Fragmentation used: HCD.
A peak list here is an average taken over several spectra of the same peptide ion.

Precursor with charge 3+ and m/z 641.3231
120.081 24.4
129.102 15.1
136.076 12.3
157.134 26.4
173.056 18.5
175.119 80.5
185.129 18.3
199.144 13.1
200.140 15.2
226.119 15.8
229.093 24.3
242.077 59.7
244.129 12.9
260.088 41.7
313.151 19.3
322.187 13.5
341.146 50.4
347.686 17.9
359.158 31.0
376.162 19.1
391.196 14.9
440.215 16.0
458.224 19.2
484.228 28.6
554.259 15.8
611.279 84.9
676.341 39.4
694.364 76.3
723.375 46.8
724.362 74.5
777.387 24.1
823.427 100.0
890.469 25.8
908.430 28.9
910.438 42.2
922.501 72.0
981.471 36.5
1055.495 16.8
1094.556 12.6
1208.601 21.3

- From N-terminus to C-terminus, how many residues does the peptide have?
  A total of 18 residues.

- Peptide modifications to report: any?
  No, none to report.

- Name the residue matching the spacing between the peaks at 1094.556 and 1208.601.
  The residue mass of asparagine (N) is 114.043, which matches the gap of 114.045.

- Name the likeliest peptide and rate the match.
  LAGNMNINLASEPIGHDR (0.99)

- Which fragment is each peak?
  175.119 y1, 694.364 y6, 910.438 y8, 981.471 y9, 484.228 y4, 157.134 a2, 1208.601 y11, 185.129 b2, 347.686 y6++, 1094.556 y10

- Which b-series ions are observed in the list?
  b2.

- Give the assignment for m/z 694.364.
  The ion observed at m/z 694.364 is y6. It represents the last 6 residues (PIGHDR), charge 1+.